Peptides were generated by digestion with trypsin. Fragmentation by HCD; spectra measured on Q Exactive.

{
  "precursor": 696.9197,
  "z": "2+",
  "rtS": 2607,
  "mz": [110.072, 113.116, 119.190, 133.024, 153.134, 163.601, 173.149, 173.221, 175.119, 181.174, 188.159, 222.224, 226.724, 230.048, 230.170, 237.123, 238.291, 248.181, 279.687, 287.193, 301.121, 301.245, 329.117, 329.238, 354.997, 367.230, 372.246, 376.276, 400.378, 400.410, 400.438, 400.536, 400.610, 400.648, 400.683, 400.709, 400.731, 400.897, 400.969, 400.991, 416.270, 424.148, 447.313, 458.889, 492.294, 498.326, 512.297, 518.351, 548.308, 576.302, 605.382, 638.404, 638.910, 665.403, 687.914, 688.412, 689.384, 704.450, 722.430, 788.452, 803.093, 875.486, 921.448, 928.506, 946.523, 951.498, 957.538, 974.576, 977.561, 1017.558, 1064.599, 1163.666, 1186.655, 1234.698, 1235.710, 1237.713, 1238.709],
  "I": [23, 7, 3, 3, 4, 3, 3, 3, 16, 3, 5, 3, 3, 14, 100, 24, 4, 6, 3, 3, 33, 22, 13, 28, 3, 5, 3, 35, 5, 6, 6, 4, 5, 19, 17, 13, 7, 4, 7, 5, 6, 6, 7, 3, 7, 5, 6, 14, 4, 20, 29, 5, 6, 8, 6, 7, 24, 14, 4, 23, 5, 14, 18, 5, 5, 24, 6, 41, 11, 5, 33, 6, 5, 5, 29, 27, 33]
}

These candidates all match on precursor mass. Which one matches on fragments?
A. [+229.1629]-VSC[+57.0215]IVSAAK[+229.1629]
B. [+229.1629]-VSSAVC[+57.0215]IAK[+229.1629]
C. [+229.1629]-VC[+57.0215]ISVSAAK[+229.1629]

A, namely [+229.1629]-VSC[+57.0215]IVSAAK[+229.1629].

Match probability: 0.99
Fragment annotation:
ion	m/z
tag ion	230.170
y(1)	376.276
y(8)	1064.599
y(4)	605.382
b(1)	329.238
b(4)	689.384
b(5)	788.452
a(1)	301.245
b(3)	576.302
y(5)	704.450
b(6)	875.486
y(3)	518.351
y(7)	977.561
precursor-H2O²⁺ M+1	688.412
y(2)	447.313
precursor-H2O²⁺	687.914
b(2)	416.270
b(7)	946.523
b(8)	1017.558
b(7)-H2O	928.506
a(3)	548.308